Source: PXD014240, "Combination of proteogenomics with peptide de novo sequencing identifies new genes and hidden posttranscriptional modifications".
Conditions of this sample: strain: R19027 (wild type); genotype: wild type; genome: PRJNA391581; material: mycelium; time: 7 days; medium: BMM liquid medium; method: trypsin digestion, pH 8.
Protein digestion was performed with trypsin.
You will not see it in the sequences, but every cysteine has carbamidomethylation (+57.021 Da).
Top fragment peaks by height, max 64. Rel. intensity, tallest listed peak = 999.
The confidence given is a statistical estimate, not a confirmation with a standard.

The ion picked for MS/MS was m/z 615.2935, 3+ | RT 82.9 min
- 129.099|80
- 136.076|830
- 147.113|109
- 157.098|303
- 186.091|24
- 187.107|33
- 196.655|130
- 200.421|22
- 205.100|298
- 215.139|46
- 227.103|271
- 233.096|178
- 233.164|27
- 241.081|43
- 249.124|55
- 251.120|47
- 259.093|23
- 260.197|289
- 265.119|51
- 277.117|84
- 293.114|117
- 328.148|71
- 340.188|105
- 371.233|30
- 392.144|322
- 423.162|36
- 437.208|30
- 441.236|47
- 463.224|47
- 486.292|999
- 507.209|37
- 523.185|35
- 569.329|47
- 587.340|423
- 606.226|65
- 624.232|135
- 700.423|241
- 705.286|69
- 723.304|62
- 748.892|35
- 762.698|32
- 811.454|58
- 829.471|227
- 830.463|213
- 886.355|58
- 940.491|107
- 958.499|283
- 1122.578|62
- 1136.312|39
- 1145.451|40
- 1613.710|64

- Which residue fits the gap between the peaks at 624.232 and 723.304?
  The two peaks differ by 99.072; this matches valine (V), residue mass 99.068.

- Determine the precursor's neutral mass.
  1842.859 Da [(m/z − 1.00728) × 3].

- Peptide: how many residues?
  15 amino acid residues.

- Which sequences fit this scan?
  TMFEDVYEELTPEIK
Chance of being right: 99%
Could also be: n/a

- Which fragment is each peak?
  136.076 imm Y, 147.113 y1, 205.100 a2, 215.139 internal LT, 227.103 internal PE, 233.096 b2, 241.081 internal EE-H2O, 249.124 internal FE-CO, 259.093 internal EE, 260.197 y2, 265.119 internal YE-CO, 277.117 internal FE, 293.114 internal YE, 328.148 internal TPE, 340.188 internal PEI, 371.233 y3-H2O, 392.144 internal FED, 441.236 internal ELTP, 486.292 y4, 507.209 internal EDVY, 523.185 internal MFED, 569.329 y5-H2O, 587.340 y5, 606.226 b5-H2O, 624.232 b5, 700.423 y6, 705.286 b6-H2O, 723.304 b6, 811.454 y7-H2O, 829.471 y7, 886.355 b7, 940.491 y8-H2O, 958.499 y8

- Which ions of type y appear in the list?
  y1, y2, y4, y5, y6, y7 and y8.